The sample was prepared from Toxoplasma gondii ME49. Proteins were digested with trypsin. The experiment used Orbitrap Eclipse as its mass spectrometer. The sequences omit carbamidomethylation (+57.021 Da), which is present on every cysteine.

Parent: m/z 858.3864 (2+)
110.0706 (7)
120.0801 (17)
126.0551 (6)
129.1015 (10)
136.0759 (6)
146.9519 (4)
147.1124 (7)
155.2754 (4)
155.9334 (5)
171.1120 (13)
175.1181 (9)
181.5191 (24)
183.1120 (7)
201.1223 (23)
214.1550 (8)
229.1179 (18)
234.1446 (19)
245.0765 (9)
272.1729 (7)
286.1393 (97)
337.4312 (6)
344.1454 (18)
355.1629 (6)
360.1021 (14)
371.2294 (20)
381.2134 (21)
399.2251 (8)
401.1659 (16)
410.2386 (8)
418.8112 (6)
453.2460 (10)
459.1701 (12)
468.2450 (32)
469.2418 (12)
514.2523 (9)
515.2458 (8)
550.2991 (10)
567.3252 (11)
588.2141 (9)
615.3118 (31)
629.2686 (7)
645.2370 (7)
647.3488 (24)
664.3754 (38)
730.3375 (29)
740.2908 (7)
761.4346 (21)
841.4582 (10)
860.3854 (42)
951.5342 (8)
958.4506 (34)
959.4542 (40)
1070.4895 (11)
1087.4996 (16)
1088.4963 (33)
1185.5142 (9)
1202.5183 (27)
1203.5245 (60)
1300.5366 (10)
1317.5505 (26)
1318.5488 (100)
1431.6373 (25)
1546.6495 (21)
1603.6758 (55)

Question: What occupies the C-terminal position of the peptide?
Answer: K, that is, lysine.

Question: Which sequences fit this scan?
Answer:
1. IGDLDDEVEDFSFSK 99%

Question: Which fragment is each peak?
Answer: y1 147.11, y2 234.14, y3 381.21, y4 468.25, y5 615.31, y6 730.34, y8 958.45, y9 1087.50, y10 1202.52, y11 1317.55, b2 171.11, b3 286.14, b4 399.23, b5 514.25, b6 629.27, y1-H2O 129.10, y11-NH3 1300.54, a4 371.23, internal-DLD 344.15, internal-DDE 360.10, internal-GDLD 401.17, internal-DLDD 459.17, imm. F 120.08, y8 13C 959.45

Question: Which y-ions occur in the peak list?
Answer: y1, y2, y3, y4, y5, y6, y8, y9, y10 and y11.